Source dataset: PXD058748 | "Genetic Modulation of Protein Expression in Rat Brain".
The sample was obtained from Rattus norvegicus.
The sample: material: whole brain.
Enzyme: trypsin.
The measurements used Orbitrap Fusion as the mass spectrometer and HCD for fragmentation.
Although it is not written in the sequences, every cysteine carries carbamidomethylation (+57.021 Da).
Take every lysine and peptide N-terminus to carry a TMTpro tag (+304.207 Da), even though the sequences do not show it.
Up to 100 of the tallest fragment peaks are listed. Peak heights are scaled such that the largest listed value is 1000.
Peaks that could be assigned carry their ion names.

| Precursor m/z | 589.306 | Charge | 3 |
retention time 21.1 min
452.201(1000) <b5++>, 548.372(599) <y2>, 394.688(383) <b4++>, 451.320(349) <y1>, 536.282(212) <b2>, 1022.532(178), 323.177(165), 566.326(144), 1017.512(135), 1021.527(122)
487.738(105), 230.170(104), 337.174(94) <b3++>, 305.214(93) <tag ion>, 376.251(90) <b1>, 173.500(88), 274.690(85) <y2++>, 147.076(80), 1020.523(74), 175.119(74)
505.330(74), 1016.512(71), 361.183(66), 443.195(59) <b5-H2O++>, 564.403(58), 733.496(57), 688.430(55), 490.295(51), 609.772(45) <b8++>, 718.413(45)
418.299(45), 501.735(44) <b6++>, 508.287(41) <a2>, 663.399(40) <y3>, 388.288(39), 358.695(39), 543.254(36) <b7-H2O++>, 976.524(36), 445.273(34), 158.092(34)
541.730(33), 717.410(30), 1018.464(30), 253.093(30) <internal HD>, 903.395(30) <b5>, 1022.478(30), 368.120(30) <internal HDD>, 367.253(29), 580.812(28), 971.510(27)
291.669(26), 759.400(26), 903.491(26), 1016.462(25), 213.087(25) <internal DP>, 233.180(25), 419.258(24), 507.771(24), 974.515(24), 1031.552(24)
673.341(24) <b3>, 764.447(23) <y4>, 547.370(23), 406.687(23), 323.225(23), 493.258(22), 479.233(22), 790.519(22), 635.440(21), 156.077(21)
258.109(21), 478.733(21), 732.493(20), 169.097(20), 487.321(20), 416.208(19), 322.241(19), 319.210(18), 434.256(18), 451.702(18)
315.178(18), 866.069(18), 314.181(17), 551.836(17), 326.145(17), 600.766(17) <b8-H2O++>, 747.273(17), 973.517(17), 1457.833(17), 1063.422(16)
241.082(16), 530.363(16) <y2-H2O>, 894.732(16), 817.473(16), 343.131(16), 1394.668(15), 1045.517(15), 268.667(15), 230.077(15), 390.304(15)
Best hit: ACHDDVTDPK
How sure: almost certain
Calculated mass: 1764.8962 Da; Intensity explained: 52%; Bonds covered: 9 of 9; Order taken from the database: none